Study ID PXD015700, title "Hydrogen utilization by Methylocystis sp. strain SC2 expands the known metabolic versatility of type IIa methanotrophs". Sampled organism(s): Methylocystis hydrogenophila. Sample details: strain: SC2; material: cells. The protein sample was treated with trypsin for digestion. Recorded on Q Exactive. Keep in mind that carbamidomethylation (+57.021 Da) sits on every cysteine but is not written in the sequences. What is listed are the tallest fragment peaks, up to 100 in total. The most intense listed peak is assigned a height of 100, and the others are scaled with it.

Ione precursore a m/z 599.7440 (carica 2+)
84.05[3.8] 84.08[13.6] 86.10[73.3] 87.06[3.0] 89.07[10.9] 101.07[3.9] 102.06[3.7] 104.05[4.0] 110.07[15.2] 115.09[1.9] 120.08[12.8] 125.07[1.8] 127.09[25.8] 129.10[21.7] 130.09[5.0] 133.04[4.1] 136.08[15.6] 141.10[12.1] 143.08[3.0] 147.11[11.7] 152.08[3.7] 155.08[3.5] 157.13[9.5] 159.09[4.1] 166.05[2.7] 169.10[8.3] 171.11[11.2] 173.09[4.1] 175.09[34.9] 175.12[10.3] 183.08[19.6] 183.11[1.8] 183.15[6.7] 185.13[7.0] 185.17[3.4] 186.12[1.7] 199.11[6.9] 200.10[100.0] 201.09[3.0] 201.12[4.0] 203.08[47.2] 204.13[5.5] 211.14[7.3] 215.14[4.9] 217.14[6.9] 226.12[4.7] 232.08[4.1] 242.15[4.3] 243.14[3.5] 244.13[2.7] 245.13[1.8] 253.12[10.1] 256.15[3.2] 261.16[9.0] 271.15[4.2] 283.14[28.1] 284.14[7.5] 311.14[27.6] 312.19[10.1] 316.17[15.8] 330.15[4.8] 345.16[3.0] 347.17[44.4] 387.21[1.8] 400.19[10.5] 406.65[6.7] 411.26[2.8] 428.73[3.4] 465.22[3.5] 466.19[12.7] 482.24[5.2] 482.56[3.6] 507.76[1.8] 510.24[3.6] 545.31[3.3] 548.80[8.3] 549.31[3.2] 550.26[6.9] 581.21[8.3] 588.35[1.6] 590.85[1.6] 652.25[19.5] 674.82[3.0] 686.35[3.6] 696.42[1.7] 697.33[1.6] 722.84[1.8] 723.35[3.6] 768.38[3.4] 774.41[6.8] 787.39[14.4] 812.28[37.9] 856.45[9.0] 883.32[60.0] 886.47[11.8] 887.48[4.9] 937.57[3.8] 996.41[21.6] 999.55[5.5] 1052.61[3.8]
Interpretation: AMIACADMCR
ID confidence: 99%
Chemical formula: C45H79N15O15S4
Calculated mass: 1197.4763 Da
Intensity explained: 33%
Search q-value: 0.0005
What each peak is: 175.12 = y1 +R | 466.19 = y3 +MC | 652.25 = y5 +AD | 812.28 = y6 +C | 406.65 = y6++ | 883.32 = y7 +A | 996.41 = y8 +I | 203.08 = b2 +AM | 316.17 = b3 +I | 387.21 = b4 +A | 175.09 = a2 | 345.16 = int. IAC | 86.10 = imm(L/I) | 104.05 = imm(M) | 133.04 = imm(C(cam))